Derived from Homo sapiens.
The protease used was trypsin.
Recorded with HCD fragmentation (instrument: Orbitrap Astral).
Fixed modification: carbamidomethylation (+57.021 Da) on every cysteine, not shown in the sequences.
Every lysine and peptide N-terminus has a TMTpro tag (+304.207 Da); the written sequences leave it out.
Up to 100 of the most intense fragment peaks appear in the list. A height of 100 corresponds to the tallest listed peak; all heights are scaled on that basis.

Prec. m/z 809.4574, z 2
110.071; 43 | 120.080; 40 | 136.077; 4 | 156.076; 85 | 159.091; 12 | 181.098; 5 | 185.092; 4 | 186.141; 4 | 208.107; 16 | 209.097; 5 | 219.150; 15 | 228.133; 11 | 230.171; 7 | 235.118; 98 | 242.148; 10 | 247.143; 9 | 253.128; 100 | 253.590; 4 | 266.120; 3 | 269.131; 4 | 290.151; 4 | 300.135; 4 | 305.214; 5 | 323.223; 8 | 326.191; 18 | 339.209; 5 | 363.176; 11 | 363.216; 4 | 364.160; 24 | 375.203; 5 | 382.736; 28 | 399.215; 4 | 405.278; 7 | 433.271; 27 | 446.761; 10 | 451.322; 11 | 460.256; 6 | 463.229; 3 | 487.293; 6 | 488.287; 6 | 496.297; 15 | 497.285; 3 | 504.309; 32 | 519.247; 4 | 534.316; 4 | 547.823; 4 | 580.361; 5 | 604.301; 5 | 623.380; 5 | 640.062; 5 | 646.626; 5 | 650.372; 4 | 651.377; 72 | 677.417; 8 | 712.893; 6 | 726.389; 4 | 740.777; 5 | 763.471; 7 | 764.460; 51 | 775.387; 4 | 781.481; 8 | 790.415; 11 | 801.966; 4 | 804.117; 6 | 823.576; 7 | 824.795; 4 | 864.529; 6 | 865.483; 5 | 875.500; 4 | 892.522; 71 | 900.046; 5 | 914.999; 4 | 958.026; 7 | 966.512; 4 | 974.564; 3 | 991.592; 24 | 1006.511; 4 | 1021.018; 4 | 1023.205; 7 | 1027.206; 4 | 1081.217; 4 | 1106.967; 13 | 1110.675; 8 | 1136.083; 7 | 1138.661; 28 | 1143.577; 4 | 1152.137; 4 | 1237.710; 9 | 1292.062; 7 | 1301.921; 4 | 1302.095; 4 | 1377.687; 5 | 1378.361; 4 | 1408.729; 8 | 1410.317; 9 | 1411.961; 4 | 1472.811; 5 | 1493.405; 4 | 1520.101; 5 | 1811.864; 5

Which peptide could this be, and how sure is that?
QAFLQVFVQPH, 99%

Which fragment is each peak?
110.071 [imm H], 120.080 [imm F], 156.076 [y1], 219.150 [internal VF-CO], 228.133 [internal QV], 235.118 [y2-H2O], 242.148 [internal LQ], 247.143 [internal VF], 253.128 [y2], 305.214 [intact tag], 363.176 [y3-H2O], 364.160 [y3-NH3], 375.203 [internal QVF], 405.278 [a1], 433.271 [b1], 460.256 [internal AFLQ], 463.229 [y4-NH3], 488.287 [internal FLQV], 504.309 [b2], 623.380 [a3], 651.377 [b3], 726.389 [y6], 764.460 [b4], 875.500 [b5-NH3], 892.522 [b5], 974.564 [b6-NH3], 991.592 [b6], 1138.661 [b7], 1237.710 [b8]

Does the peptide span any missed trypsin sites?
None present.

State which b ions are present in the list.
b1, b2, b3, b4, b5, b6, b7 and b8.

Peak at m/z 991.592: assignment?
Identity of m/z 991.592: b6 - the first 6 residues (QAFLQV), charge 1+.